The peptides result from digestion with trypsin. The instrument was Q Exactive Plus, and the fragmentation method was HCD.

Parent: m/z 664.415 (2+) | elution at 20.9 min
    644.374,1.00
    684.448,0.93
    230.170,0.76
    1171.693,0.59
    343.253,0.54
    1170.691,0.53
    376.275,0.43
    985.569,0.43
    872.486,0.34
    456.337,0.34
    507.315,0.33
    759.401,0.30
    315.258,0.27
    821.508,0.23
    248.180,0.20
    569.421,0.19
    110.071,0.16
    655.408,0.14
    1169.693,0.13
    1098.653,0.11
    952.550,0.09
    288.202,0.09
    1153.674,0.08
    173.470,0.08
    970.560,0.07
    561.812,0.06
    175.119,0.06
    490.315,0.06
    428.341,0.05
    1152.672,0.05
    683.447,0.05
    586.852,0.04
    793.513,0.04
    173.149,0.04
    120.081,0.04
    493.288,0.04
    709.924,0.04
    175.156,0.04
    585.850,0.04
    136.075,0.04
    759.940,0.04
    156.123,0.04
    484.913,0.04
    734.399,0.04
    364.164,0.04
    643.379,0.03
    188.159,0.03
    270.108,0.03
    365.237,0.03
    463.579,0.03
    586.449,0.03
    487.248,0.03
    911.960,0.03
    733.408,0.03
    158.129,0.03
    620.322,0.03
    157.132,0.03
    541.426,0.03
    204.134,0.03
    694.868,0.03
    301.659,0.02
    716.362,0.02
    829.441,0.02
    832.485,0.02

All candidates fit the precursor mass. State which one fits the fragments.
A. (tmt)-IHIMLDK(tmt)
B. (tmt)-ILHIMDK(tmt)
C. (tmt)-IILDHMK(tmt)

The answer is C. The number of matched b and y ions is 5 for A, 7 for B and 13 for C.

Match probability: 90%
Assigned peaks: {"imm. H": 110.071, "whole tag": 230.170, "a1+": 315.258, "b1+": 343.253, "y1+": 376.275, "a2+": 428.341, "b2+": 456.337, "y6++": 493.288, "y2+": 507.315, "a3+": 541.426, "b3+": 569.421, "y3+": 644.374, "prec-H2O++": 655.408, "b4+": 684.448, "y4+": 759.401, "a5+": 793.513, "b5+": 821.508, "y5+": 872.486, "b6+": 952.550, "y6+": 985.569}